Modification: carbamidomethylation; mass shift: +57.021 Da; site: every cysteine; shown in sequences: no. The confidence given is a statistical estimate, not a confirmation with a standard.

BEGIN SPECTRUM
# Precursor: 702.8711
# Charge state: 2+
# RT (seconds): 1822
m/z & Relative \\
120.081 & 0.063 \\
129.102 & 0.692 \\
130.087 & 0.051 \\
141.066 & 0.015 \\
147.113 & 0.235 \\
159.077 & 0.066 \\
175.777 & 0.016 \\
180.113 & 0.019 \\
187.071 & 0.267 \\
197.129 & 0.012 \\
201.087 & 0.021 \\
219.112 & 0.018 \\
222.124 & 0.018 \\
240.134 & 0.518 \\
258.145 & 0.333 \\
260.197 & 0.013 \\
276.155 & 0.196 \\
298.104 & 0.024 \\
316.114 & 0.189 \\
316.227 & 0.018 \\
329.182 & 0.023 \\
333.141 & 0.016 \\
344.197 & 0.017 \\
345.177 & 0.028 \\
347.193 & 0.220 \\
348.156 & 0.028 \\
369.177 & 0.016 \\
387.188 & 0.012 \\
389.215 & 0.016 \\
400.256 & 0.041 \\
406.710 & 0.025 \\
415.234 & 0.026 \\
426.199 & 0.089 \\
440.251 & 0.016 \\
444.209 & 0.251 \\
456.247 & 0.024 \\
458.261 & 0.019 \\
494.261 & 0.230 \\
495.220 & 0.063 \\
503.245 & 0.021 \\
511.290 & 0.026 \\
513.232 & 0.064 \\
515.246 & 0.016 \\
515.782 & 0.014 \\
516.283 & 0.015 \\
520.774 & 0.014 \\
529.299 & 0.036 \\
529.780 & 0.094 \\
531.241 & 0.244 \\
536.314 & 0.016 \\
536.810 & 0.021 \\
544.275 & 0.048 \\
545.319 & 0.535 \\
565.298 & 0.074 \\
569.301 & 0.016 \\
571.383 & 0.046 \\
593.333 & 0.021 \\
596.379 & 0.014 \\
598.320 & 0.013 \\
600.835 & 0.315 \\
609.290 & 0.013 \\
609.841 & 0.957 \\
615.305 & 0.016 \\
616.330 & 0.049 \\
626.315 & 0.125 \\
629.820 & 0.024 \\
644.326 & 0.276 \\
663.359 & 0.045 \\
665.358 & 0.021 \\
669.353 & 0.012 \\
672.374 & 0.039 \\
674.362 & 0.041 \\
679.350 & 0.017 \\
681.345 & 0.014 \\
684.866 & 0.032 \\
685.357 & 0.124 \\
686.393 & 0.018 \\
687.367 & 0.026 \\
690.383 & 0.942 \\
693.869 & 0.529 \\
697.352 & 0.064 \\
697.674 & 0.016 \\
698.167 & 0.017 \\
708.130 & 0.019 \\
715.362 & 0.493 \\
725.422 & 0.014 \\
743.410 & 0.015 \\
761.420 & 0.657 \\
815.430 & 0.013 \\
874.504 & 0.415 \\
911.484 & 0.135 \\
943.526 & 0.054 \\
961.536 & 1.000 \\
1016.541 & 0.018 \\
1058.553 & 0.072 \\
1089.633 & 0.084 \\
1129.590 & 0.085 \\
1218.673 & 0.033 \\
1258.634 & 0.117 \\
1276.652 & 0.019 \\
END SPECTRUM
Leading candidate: GEEKSLAPVFAEK, probability 0.99
Mods: none
Theoretical neutral mass: 1403.7296 Da
Precursor error: -1.4 ppm
Cleavages seen: 12 of 12
Peak labels: {"F immonium": 120.081, "y1-H2O": 129.102, "y1-NH3": 130.087, "y1": 147.113, "a2": 159.077, "b2": 187.071, "int(PV)": 197.129, "int(AE)": 201.087, "int(FA)": 219.112, "y2-H2O": 258.145, "y2": 276.155, "b3-H2O": 298.104, "b3": 316.114, "y3-H2O": 329.182, "int(PVF)": 344.197, "int(EKS)": 345.177, "y3": 347.193, "int(FAE)": 348.156, "int(EEK-H2O)": 369.177, "int(EEK)": 387.188, "int(KSLA)": 400.256, "b8^2+": 406.710, "int(APVF)": 415.234, "b4-H2O": 426.199, "b4": 444.209, "b9^2+": 456.247, "int(EKSL)": 458.261, "y4": 494.261, "a5": 503.245, "b5-H2O": 513.232, "b10-H2O^2+": 520.774, "b10^2+": 529.780, "b5": 531.241, "y10-H2O^2+": 536.314, "y10-NH3^2+": 536.810, "int(PVFAE)": 544.275, "y10^2+": 545.319, "b11^2+": 565.298, "y5": 593.333, "y11-H2O^2+": 600.835, "y11^2+": 609.841, "a6": 616.330, "b6-H2O": 626.315, "b12^2+": 629.820, "b6": 644.326, "y12-H2O^2+": 665.358, "y6-H2O": 672.374, "y12^2+": 674.362, "a7": 687.367, "y6": 690.383, "p-H2O^2+": 693.869, "b7-H2O": 697.352, "b7": 715.362, "y7-H2O": 743.410, "y7": 761.420, "y8": 874.504, "b9": 911.484, "y9-H2O": 943.526, "y9": 961.536, "b10": 1058.553, "y10": 1089.633, "b11": 1129.590, "y11": 1218.673, "b12": 1258.634}

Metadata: Sample conditions: run type: standard. Spectra were acquired by HCD fragmentation. No biological sample was used; the peptides were synthesised.